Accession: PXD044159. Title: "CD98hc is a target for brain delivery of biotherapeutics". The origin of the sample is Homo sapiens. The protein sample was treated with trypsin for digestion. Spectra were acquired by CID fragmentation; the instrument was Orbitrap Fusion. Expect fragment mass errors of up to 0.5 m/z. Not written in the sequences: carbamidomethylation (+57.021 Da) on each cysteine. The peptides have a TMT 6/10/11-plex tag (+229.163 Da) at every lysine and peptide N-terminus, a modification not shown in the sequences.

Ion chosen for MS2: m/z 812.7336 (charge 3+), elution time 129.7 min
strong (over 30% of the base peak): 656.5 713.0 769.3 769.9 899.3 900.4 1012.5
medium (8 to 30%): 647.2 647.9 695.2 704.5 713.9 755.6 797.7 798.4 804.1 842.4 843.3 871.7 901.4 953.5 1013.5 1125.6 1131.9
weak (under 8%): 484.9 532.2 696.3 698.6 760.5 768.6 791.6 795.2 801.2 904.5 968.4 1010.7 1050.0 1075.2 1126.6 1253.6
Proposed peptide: VHEEEDAGSQLIGFYDEIR
Probability: 99%
Molecular formula: C104[13C]4H163N26[15N]O37
Calculated monoisotopic mass: 2435.1808 Da
Precursor mass error: -0.7 ppm
Intensity explained: 70%
Bonds covered: 11 of 18
From protein: Inter-alpha-trypsin inhibitor heavy chain H5 (ITIH5, Q86UX2)
Protein positions: 461-479
Precursor neutral mass: 2435.179 Da
Peak assignments: 532.2 (y4); 695.2 (y5); 842.4 (y6); 899.3 (y7); 1012.5 (y8); 1125.6 (y9); 1253.6 (y10); 968.4 (b6); 484.9 (b6^2+); 656.5 (b10^2+); 713.0 (b11^2+); 769.3 (b12^2+); 798.4 (b13^2+); 871.7 (b14^2+); 1010.7 (b16^2+); 1075.2 (b17^2+); 1131.9 (b18^2+); 760.5 (b12-H2O^2+); 696.3 (y5 isotope); 843.3 (y6 isotope); 900.4 (y7 isotope); 1013.5 (y8 isotope); 1126.6 (y9 isotope)